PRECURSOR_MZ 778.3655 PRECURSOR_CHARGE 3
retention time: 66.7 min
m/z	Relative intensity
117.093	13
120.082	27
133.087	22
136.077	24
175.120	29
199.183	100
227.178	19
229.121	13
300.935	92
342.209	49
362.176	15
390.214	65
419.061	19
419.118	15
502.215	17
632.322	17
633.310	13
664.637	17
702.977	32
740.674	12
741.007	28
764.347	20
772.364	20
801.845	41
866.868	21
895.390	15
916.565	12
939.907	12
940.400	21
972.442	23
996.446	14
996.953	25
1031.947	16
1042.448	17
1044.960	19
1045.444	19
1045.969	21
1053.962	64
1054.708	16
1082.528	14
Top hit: LIDLFEPTNPIFMMQDSGAR, carrying a calcium ion in place of two protons (+37.947 Da) at an undetermined site
Confidence in the match: 0.40
Alternatives: none
Fragment matches: 175.12 -> y1 +R; 390.21 -> y4 +SGA; 633.31 -> y6 +QD; 764.35 -> y7 +M; 895.39 -> y8 +M; 1042.45 -> y9 +F; 939.91 -> y16(2+); 996.45 -> y17(2+) +L; 664.64 -> y17(3+); 1053.96 -> y18(2+) +D; 702.98 -> y18(3+); 740.67 -> y19(3+) +I; 227.18 -> b2 +LI; 342.21 -> b3 +D; 1044.96 -> y18-18(2+); 1045.44 -> y18-17(2+); 199.18 -> a2; 772.36 -> p-18(3+); 229.12 -> internal ID; 120.08 -> immonium F; 741.01 -> y19(3+) M+1; 996.95 -> y17(2+) M+1

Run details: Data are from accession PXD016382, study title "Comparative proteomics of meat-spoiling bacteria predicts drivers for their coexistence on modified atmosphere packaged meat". Recorded for this sample: material: bacterial cells; medium: meat simulation medium; time: exponential growth phase. Protein cleavage by trypsin. Instrument: Q Exactive HF-X; fragmentation: HCD.